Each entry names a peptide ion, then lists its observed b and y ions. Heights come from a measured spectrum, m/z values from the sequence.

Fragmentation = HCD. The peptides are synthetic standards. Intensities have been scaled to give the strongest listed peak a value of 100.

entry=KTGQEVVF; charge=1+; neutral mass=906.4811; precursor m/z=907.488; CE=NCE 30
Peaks
230.15=4% (b2),
265.15=3% (y2),
415.23=14% (b4),
544.27=36% (b5),
643.34=99% (b6),
742.41=100% (b7)

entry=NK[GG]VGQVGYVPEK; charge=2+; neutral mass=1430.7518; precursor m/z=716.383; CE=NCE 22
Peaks
147.11=14% (y1),
357.19=60% (b2),
373.21=100% (y3),
456.26=49% (b3),
472.28=18% (y4),
513.28=8% (b4),
641.34=9% (b5),
659.36=29% (y11++),
692.36=24% (y6),
740.40=12% (b6),
791.43=9% (y7),
960.49=14% (b8),
976.51=68% (y9),
1059.56=74% (b9),
1075.58=74% (y10)

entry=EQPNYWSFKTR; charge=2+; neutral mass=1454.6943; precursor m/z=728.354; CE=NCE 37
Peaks
175.12=43% (y1),
258.11=20% (b2),
276.17=34% (y2),
404.26=17% (y3),
494.26=7% (y7++),
551.33=9% (y4),
638.36=86% (y5),
824.44=86% (y6),
987.50=47% (y7),
1101.55=34% (y8),
1198.60=100% (y9)

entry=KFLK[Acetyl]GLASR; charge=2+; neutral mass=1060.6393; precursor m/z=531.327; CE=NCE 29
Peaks
175.12=7% (y1),
262.15=4% (y2),
276.17=15% (b2),
333.19=10% (y3),
337.20=4% (y6++),
389.25=10% (b3),
393.75=8% (y7++),
446.27=8% (y4),
467.28=14% (y8++),
503.29=61% (y5),
559.36=12% (b4),
616.38=2% (b5),
673.40=56% (y6),
729.47=4% (b6),
786.48=100% (y7),
800.50=3% (b7),
887.53=3% (b8),
933.55=99% (y8)

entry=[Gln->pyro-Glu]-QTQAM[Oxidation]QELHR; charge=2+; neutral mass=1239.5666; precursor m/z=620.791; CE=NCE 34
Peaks
175.12=80% (y1),
213.09=11% (b2),
312.18=86% (y2),
341.15=100% (b3),
341.69=2% (y5++),
412.18=86% (b4),
415.20=17% (y6++),
425.26=67% (y3),
450.72=20% (y7++),
514.75=5% (y8++),
554.30=59% (y4),
559.22=20% (b5),
565.27=2% (y9++),
682.36=91% (y5),
687.28=6% (b6),
816.32=11% (b7),
829.40=34% (y6),
900.44=27% (y7),
1028.49=1% (y8),
1066.46=2% (b9)

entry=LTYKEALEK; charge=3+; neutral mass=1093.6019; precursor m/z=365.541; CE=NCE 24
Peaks
147.11=15% (y1),
215.14=10% (b2),
276.16=8% (y2),
359.21=12% (y6++),
389.24=7% (y3),
440.74=57% (y7++),
460.28=12% (y4),
491.27=100% (y8++),
589.32=37% (y5),
706.38=5% (b6),
717.41=50% (y6),
880.48=3% (y7)

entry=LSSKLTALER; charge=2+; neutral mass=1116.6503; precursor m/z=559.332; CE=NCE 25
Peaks
175.12=17% (y1),
201.12=16% (b2),
288.16=1% (b3),
304.16=6% (y2),
415.76=28% (y7++),
416.25=22% (b4),
417.25=9% (y3),
459.27=95% (y8++),
488.28=22% (y4),
502.79=95% (y9++),
529.33=29% (b5),
589.33=91% (y5),
630.38=10% (b6),
701.42=4% (b7),
702.41=100% (y6),
814.50=4% (b8),
830.51=10% (y7),
917.54=28% (y8),
943.55=5% (b9),
1004.57=6% (y9)